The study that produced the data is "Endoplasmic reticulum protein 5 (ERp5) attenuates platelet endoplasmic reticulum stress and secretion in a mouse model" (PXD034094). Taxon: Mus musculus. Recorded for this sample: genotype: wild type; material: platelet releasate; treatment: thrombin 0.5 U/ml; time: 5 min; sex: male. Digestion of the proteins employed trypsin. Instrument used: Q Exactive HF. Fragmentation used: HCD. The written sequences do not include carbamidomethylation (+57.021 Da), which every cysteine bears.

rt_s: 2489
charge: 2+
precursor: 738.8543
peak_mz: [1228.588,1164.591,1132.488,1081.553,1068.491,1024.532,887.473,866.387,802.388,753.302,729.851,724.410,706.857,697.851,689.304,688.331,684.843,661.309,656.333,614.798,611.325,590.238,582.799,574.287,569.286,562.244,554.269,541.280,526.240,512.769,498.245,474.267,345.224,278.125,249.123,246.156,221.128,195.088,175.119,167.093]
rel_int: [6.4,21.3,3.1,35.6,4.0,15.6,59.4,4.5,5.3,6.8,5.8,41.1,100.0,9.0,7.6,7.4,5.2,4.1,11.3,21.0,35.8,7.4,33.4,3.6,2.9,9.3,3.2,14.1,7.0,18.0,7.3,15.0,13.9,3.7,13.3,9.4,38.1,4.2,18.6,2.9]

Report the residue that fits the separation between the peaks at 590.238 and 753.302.
Subtraction gives 163.064, which matches the residue mass of tyrosine (Y) (163.063).

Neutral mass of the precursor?
Result 1475.694 Da; calc: (m/z − 1.00728) × 2.

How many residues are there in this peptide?
A total of 12 residues.

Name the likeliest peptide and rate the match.
TFM[Oxidation]GHYLHEVAR
Certainty: firm

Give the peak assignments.
167.093 int. GH-CO | 175.119 y1 | 195.088 int. GH | 221.128 a2 | 246.156 y2 | 249.123 b2 | 345.224 y3 | 474.267 y4 | 512.769 y8^2 | 526.240 b5-CH4SO | 541.280 y9^2 | 562.244 a5 | 582.799 y10-CH4SO^2 | 590.238 b5 | 611.325 y5 | 614.798 y10^2 | 656.333 y11-CH4SO^2 | 688.331 y11^2 | 689.304 b6-CH4SO | 706.857 p-CH4SO^2 | 724.410 y6 | 729.851 p-H2O^2 | 753.302 b6 | 802.388 b7-CH4SO | 866.387 b7 | 887.473 y7 | 1024.532 y8 | 1068.491 b9-CH4SO | 1081.553 y9 | 1132.488 b9 | 1164.591 y10-CH4SO | 1228.588 y10

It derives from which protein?
Albumin (Alb, P07724), residues 157 to 168.